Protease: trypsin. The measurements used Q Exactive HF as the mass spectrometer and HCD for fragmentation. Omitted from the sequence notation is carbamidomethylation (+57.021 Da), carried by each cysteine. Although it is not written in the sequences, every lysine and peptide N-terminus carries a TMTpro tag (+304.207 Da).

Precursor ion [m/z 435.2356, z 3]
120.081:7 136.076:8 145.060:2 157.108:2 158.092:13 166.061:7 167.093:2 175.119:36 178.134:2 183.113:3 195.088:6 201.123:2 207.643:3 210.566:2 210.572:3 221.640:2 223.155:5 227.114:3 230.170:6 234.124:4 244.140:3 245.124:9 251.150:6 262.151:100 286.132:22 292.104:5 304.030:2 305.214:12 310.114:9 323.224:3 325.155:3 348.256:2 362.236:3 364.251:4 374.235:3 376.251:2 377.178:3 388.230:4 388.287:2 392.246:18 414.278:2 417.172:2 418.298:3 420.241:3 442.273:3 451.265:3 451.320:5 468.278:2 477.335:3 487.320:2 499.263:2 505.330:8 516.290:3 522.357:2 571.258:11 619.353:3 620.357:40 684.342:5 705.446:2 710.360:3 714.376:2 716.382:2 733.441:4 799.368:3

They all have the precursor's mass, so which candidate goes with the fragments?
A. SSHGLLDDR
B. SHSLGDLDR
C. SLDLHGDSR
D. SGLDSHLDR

C = SLDLHGDSR. Per candidate, the matched b and y ions number 2 for A, 2 for B, 11 for C and 2 for D.

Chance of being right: 0.99
Fragment ions:
- y2, 262.15
- b3, 620.36
- y1, 175.12
- y5^2+, 286.13
- b1, 392.25
- y1-NH3, 158.09
- whole tag, 305.21
- y5, 571.26
- internal HGD, 310.11
- y2-NH3, 245.12
- b2, 505.33
- internal HG, 195.09
- internal LH, 251.15
- y6, 684.34
- internal LH-CO, 223.16
- b4, 733.44
- a1, 364.25
- y2-H2O, 244.14
- y3, 377.18
- y7, 799.37
- a2, 477.34
- internal HG-CO, 167.09
- b2-H2O, 487.32
- y4-NH3, 417.17
- a4, 705.45
- y1-H2O, 157.11